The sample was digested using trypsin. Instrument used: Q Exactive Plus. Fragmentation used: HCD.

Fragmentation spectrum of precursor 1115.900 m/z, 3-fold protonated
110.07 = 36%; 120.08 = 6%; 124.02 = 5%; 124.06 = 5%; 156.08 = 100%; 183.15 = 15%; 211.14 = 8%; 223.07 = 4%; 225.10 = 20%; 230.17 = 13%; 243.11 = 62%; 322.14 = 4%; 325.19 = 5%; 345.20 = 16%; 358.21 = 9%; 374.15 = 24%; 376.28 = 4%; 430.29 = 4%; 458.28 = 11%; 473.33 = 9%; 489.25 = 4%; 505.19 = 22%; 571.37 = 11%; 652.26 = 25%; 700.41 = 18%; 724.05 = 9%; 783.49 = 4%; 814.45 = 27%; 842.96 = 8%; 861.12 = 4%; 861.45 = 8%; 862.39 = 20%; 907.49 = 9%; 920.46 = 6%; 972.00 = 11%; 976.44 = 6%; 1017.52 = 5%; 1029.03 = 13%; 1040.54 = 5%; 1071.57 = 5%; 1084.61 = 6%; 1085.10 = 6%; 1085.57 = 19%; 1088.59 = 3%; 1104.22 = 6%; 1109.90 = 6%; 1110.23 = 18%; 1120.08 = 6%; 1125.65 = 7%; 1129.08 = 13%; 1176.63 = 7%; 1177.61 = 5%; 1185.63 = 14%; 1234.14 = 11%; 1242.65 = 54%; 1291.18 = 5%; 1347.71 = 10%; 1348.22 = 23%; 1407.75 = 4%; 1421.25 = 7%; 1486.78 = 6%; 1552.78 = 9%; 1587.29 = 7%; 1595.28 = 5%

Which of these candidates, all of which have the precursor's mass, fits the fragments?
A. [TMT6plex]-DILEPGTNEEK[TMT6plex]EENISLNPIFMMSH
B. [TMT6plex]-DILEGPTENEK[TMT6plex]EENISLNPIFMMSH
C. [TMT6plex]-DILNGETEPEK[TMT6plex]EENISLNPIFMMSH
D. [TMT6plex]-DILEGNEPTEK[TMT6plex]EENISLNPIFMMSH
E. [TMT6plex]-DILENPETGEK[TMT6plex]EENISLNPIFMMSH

E, [TMT6plex]-DILENPETGEK[TMT6plex]EENISLNPIFMMSH. Matching b and y ions: 23 for A, 23 for B, 22 for C, 23 for D and 25 for E.

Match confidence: firm
Assigned peaks:
* 110.07 = immonium H
* 120.08 = immonium F
* 156.08 = y1
* 183.15 = internal PI-CO
* 211.14 = internal PI
* 225.10 = y2-H2O
* 230.17 = whole tag
* 243.11 = y2
* 325.19 = internal LNP
* 345.20 = b1
* 358.21 = internal PIF
* 374.15 = y3
* 430.29 = a2
* 458.28 = b2
* 489.25 = internal PIFM
* 505.19 = y4
* 571.37 = b3
* 652.26 = y5
* 700.41 = b4
* 814.45 = b5
* 842.96 = b11 2+
* 862.39 = y7
* 907.49 = b12 2+
* 972.00 = b13 2+
* 976.44 = y8
* 1029.03 = b14 2+
* 1040.54 = b7
* 1085.57 = b15 2+
* 1109.90 = precursor-H2O 3+
* 1110.23 = precursor-NH3 3+
* 1120.08 = b16-H2O 2+
* 1129.08 = b16 2+
* 1185.63 = b17 2+
* 1234.14 = b18-NH3 2+
* 1242.65 = b18 2+
* 1291.18 = b19 2+
* 1347.71 = b20 2+
* 1348.22 = b20 2+ iso1
* 1421.25 = b21 2+
* 1486.78 = b22 2+
* 1587.29 = b24-NH3 2+